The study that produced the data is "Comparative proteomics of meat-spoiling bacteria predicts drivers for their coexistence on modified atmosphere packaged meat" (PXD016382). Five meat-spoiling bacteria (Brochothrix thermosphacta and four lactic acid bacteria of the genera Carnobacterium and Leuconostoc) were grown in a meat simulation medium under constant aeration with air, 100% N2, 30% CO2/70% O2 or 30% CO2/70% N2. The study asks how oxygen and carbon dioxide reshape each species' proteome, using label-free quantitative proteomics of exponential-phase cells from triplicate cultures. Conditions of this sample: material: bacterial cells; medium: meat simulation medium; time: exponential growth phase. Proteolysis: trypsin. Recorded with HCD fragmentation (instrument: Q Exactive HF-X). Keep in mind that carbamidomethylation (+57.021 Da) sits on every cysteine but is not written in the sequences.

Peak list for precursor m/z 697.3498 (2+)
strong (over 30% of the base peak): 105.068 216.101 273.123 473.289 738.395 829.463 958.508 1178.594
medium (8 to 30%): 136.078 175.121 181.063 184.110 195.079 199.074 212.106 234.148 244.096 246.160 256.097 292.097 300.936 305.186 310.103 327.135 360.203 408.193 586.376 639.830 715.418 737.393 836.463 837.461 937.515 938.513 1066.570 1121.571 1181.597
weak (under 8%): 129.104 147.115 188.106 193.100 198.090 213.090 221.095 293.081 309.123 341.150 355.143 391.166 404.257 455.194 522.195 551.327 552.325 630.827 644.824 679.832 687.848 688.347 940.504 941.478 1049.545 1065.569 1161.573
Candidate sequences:
#1 SQGYENELLNAR - secure, 99%
Mods: none | Intensity explained: 54% | Bond coverage: 10 of 11 | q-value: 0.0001
Explained peaks: 136.078 (imm(Y)); 175.121 (y1); 188.106 (a2); 193.100 (internal GY-CO); 198.090 (b2-H2O); 199.074 (b2-NH3); 216.101 (b2); 221.095 (internal GY); 244.096 (internal EN); 246.160 (y2); 256.097 (b3-NH3); 273.123 (b3); 360.203 (y3); 473.289 (y4); 586.376 (y5); 644.824 (y11-H2O^2); 688.347 (p-H2O^2); 715.418 (y6); 829.463 (y7); 940.504 (y8-H2O); 941.478 (y8-NH3); 958.508 (y8); 1121.571 (y9); 1161.573 (y10-NH3); 1178.594 (y10)
Looks chimeric with: NPDQTVGEFVASK (2+, m/z 696.35): 147.115 (y1); 212.106 (b2); 234.148 (y2); 305.186 (y3); 327.135 (b3); 404.257 (y4); 455.194 (b4); 551.327 (y5); 737.393 (y7); 836.463 (y8); 937.515 (y9); 1065.569 (y10)